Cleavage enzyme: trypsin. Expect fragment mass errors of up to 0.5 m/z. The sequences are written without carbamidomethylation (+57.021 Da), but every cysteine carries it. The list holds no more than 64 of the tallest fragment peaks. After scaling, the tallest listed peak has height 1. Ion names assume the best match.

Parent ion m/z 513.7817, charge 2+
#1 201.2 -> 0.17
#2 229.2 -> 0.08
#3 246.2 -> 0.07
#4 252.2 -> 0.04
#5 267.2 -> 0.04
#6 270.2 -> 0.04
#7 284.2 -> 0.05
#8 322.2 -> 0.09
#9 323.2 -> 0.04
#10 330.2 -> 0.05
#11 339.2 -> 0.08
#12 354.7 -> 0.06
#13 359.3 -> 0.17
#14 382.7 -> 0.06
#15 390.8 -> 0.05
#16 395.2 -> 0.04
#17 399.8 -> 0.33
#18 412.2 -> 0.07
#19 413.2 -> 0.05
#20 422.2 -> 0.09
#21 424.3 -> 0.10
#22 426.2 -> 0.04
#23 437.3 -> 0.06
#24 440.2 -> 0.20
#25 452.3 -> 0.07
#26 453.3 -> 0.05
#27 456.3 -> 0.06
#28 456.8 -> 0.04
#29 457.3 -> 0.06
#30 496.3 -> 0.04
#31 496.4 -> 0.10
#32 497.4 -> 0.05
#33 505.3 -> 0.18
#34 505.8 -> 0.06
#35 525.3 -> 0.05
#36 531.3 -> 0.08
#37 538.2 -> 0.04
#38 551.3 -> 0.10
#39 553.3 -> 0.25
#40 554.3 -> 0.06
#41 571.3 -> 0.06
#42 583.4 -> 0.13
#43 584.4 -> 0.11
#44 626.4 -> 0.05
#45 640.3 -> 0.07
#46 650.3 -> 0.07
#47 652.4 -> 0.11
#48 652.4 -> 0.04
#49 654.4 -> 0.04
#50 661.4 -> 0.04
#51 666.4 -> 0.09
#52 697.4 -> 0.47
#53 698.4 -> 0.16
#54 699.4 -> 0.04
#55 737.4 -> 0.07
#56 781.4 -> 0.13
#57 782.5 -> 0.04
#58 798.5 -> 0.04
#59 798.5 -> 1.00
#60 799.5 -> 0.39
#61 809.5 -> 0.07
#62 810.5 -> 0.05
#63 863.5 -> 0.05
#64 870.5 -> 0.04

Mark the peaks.
m/z 246.2: y2
m/z 359.3: y3
m/z 496.4: y4
m/z 583.4: y5
m/z 697.4: y6
m/z 798.5: y7
m/z 399.8: y7++
m/z 229.2: b2
m/z 330.2: b3
m/z 531.3: b5
m/z 781.4: b7
m/z 426.2: b4-H2O
m/z 650.3: b6-H2O
m/z 863.5: b8-NH3
m/z 201.2: a2
m/z 640.3: a6
m/z 497.4: y4 iso1
m/z 698.4: y6 iso1
m/z 782.5: b7 iso1
m/z 799.5: y7 iso1

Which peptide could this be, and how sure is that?
DLTNSHLVK (very strong, 99%)

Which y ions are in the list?
y2, y3, y4, y5, y6 and y7.

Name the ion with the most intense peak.
m/z 798.5 represents y7, namely the last 7 residues (TNSHLVK), charge 1+.